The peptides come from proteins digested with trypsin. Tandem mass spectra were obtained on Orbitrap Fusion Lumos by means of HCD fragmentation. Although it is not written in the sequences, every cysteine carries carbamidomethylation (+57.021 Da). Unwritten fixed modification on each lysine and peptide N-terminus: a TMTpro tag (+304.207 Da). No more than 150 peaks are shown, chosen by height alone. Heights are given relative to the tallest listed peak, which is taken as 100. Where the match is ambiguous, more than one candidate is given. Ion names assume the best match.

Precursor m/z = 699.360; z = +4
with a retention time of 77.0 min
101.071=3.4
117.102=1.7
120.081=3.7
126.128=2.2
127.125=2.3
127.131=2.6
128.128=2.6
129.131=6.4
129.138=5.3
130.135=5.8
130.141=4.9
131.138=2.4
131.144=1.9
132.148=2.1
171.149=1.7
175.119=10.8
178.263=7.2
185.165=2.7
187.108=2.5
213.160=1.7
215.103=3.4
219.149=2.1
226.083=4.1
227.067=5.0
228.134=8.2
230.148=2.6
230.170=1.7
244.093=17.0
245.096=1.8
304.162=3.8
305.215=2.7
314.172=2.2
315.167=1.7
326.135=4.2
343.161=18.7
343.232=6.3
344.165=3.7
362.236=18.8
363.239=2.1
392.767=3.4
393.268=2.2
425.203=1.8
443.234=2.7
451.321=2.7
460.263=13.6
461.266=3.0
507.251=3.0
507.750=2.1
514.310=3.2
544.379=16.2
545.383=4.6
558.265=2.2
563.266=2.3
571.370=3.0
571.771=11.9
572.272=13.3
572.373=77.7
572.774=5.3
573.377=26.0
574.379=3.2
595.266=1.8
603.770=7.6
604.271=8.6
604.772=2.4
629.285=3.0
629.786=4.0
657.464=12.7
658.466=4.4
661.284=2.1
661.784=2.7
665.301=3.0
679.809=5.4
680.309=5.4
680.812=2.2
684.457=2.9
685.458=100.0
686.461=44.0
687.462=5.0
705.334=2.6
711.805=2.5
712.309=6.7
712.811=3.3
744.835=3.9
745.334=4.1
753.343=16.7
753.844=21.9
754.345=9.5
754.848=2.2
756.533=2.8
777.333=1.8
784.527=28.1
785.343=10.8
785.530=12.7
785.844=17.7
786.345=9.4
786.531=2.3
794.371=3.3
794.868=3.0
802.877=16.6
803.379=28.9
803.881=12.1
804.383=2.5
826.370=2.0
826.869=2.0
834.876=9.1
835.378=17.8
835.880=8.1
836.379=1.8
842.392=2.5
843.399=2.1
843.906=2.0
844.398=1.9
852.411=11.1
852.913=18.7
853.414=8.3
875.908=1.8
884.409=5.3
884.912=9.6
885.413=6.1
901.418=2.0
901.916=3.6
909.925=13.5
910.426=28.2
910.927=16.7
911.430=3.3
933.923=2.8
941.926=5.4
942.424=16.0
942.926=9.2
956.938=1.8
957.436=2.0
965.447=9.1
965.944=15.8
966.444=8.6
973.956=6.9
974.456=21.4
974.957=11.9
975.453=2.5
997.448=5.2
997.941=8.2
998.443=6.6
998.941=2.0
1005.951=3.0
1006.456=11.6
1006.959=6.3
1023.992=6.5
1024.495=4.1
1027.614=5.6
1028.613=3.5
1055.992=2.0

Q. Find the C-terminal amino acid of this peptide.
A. R, arginine.

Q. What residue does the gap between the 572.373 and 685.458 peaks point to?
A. The gap amounts to 113.085; the matching residue is leucine or isoleucine (L/I) at residue mass 113.084.

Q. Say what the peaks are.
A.
175.119: y1
304.162: y2
460.263: y3
603.770: y9(2+)
661.284: y10(2+)
711.805: y11(2+)
785.343: y12(2+)
834.876: y13(2+)
884.409: y14(2+)
941.926: y15(2+)
1005.951: y16(2+)
362.236: b1
572.373: b3
685.458: b4
784.527: b5
1027.614: b7
443.234: y3-NH3
558.265: y4-NH3
705.334: y5-NH3
842.392: y6-NH3
571.771: y9-CH4SO(2+)
629.285: y10-CH4SO(2+)
679.809: y11-CH4SO(2+)
753.343: y12-CH4SO(2+)
802.877: y13-CH4SO(2+)
826.370: y13-NH3(2+)
852.411: y14-CH4SO(2+)
909.925: y15-CH4SO(2+)
973.956: y16-CH4SO(2+)
997.448: y16-NH3(2+)
544.379: a3
657.464: a4
756.533: a5
314.172: internal-DVV
343.161: internal-VQD
101.071: Q immonium
120.081: F immonium
305.215: tag ion
126.128: reporter
127.125: reporter
127.131: reporter
128.128: reporter
129.131: reporter
129.138: reporter
130.135: reporter
130.141: reporter
131.138: reporter
131.144: reporter
132.148: reporter
344.165: internal-VQD isotope
363.239: b1 isotope
461.266: y3 isotope
545.383: a3 isotope
572.272: y9-CH4SO(2+) isotope
572.774: y9-CH4SO(2+) 2nd isotope
573.377: b3 isotope
574.379: b3 2nd isotope
604.271: y9(2+) isotope
604.772: y9(2+) 2nd isotope
629.786: y10-CH4SO(2+) isotope
658.466: a4 isotope
661.784: y10(2+) isotope
680.309: y11-CH4SO(2+) isotope
680.812: y11-CH4SO(2+) 2nd isotope
686.461: b4 isotope
687.462: b4 2nd isotope
753.844: y12-CH4SO(2+) isotope
754.345: y12-CH4SO(2+) 2nd isotope
754.848: y12-CH4SO(2+) 3rd isotope
785.530: b5 isotope
785.844: y12(2+) isotope
786.345: y12(2+) 2nd isotope
786.531: b5 2nd isotope
803.379: y13-CH4SO(2+) isotope
803.881: y13-CH4SO(2+) 2nd isotope
804.383: y13-CH4SO(2+) 3rd isotope
826.869: y13-NH3(2+) isotope
835.378: y13(2+) isotope
835.880: y13(2+) 2nd isotope
836.379: y13(2+) 3rd isotope
843.399: y6-NH3 isotope
844.398: y6-NH3 2nd isotope
852.913: y14-CH4SO(2+) isotope
853.414: y14-CH4SO(2+) 2nd isotope
884.912: y14(2+) isotope
885.413: y14(2+) 2nd isotope
910.426: y15-CH4SO(2+) isotope
910.927: y15-CH4SO(2+) 2nd isotope
911.430: y15-CH4SO(2+) 3rd isotope
997.941: y16-NH3(2+) isotope
998.443: y16-NH3(2+) 2nd isotope
998.941: y16-NH3(2+) 3rd isotope
1028.613: b7 isotope

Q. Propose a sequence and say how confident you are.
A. GPLLVQDVVFTDEM(+15.99)AHFDRER (high)

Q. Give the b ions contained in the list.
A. b1, b3, b4, b5 and b7.

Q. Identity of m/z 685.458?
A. You are looking at b4 at m/z 685.458, which corresponds to the first 4 residues (GPLL), charge 1+.

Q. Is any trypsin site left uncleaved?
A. The peptide has 1, after R19.